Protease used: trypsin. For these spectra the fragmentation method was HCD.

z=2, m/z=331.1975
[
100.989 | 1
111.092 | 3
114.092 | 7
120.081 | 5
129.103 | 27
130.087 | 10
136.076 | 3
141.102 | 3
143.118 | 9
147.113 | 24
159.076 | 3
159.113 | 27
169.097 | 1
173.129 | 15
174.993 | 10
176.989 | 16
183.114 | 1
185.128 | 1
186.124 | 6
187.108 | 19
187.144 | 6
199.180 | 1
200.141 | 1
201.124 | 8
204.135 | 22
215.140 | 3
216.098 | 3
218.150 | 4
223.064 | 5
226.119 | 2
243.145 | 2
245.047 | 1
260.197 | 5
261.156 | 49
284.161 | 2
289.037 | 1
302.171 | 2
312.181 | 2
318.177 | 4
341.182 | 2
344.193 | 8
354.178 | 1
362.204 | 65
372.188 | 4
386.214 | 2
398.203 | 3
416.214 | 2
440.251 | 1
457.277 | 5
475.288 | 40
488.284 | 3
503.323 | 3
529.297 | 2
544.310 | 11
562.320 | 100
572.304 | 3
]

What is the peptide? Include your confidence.
1) VSLTGGK (0.99)

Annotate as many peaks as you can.
562.320 = y6 | 362.204 = y4 | 261.156 = y3 | 475.288 = y5 | 129.103 = y1-H2O | 159.113 = a2 | 147.113 = y1 | 204.135 = y2 | 187.108 = b2 | 173.129 = int. SL-CO | 544.310 = y6-H2O | 130.087 = y1-NH3 | 201.124 = int. SL | 344.193 = y4-H2O | 187.144 = int. LT-CO | 186.124 = y2-H2O | 457.277 = y5-H2O | 216.098 = int. TGG | 215.140 = int. LT | 159.076 = int. TG | 243.145 = y3-H2O | 284.161 = int. SLT-H2O | 302.171 = int. SLT | 169.097 = b2-H2O | 183.114 = int. SL-H2O | 440.251 = b5-H2O

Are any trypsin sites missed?
The peptide contains none.

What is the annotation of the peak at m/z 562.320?
At m/z 562.320: y6, corresponding to the last 6 residues (SLTGGK), charge 1+.

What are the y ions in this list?
y1, y2, y3, y4, y5 and y6.

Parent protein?
Membrane protein (CD630_16830, Q186P1), residues 181 to 187.